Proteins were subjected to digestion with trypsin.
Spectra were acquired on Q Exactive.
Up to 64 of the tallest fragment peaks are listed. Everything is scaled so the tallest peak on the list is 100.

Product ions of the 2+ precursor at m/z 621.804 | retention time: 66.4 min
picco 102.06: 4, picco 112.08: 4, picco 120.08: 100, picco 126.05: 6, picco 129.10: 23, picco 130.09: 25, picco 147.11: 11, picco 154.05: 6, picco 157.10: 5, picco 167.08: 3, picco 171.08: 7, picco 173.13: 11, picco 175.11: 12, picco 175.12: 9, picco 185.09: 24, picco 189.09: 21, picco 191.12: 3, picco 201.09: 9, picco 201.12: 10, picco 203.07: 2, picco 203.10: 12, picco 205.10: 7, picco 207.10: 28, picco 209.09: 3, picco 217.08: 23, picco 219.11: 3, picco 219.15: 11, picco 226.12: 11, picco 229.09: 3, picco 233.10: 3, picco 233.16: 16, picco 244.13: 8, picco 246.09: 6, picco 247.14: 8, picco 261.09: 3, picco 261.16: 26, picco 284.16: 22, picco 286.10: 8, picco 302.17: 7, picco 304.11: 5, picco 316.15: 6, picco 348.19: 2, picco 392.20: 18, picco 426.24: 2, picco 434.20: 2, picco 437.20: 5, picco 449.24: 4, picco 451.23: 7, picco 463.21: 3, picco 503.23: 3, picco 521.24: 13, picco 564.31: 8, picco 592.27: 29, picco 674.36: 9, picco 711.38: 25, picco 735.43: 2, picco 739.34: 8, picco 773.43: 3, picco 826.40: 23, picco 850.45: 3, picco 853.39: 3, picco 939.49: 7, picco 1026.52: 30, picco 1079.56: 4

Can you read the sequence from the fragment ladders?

Since the precursor at m/z 621.804 has charge 2+, its neutral mass is 1241.593 Da.

y fragments, read from the C-terminus, starting with one water and one proton (19.018):
y1 175.12: +156.10 = R
y3 451.23: +276.11 = possibly E + F
y4 564.31: +113.08 = L/I
y5 711.38: +147.07 = F
y6 826.40: +115.02 = D
y7 939.49: +113.09 = L/I
y8 1026.52: +87.03 = S
The gap from the last y ion to the whole peptide (MH+) is 216.08, which corresponds to possibly D + T, or E + S

The b series goes from the N-terminus, and its starting value is a proton (1.007):
b2 217.08: +216.07 = possibly D + T, or E + S
b3 304.11: +87.03 = S

Combined: <216.07>SLDFL<276.11>R. These steps give only the mass of each gap. Any L could be I.

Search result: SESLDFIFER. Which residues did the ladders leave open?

The gap of 216.07 is SE, calculated 216.075.
The gap of 276.11 is FE, calculated 276.111.
Calculated mass 1241.593 Da; observed 1241.593 Da.

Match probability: 0.99
Fragment assignments: 102.06 (immonium E) | 120.08 (immonium F) | 175.12 (y1) | 189.09 (a2) | 217.08 (b2) | 286.10 (b3-H2O) | 304.11 (b3) | 316.15 (int(SLD)) | 434.20 (y3-NH3) | 451.23 (y3) | 564.31 (y4) | 711.38 (y5) | 826.40 (y6) | 939.49 (y7) | 1026.52 (y8)
Probably mixed in: TTVFLSDMNNFAEMNK [z=3] - 147.11 (y1) | 203.10 (b2) | 261.16 (y2) | 302.17 (b3) | 392.20 (y3) | 449.24 (b4) | 521.24 (y4) | 592.27 (y5) | 739.34 (y6) | 853.39 (y7)